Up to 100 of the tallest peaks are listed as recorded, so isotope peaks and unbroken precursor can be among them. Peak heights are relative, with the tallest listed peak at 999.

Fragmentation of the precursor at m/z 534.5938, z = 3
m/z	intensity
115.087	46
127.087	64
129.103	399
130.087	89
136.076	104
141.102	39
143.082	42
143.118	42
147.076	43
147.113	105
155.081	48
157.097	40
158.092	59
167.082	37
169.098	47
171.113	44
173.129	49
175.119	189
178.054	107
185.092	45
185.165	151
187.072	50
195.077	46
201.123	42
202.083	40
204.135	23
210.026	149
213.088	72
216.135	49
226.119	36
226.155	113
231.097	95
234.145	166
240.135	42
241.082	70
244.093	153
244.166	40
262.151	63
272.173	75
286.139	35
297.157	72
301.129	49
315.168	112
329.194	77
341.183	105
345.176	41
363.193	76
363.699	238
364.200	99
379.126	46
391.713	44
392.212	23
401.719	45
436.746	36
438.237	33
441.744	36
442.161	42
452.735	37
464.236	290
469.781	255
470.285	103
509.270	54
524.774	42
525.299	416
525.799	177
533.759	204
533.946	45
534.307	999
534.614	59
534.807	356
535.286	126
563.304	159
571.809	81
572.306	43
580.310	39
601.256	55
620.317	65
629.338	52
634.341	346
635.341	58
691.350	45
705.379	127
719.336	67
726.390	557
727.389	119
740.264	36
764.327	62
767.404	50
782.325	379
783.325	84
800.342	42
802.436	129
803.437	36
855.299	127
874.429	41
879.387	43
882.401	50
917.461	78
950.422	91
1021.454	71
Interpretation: EESNPKDPAAVTESK, probability 99%
Matched intensity: 34%
Cleavages seen: 9 of 14
Protein match: Signal peptide peptidase (HM13, Q8TCT9)
Location: 347-361
Species: Homo sapiens
Observed mass: 1600.760 Da
Fragment annotation: 129.103: y1-H2O, 130.087: y1-NH3, 147.113: y1, 216.135: y2-H2O, 231.097: a2, 234.145: y2, 240.135: internal-PAA, 241.082: b2-H2O, 341.183: internal-PKD, 345.176: y3-H2O, 401.719: y8++, 438.237: internal-PKDP, 442.161: b4-H2O, 464.236: y4, 509.270: internal-PKDPA, 563.304: y5, 571.809: y11++, 572.306: y11++ 13C, 580.310: internal-PKDPAA, 620.317: y12-NH3++, 634.341: y6, 635.341: y6 13C, 705.379: y7, 719.336: b14-H2O++, 782.325: b7-H2O, 783.325: b7-H2O 13C, 800.342: b7, 802.436: y8, 803.437: y8 13C, 879.387: b8-H2O, 917.461: y9, 950.422: b9-H2O, 1021.454: b10-H2O

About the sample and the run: Derived from Homo sapiens. Sample details: material: lung tissue; clinical group: lung adenocarcinoma tumor; method: nanoLC-MS/MS, Q Exactive Plus, data-dependent, label-free. The data were collected using HCD fragmentation.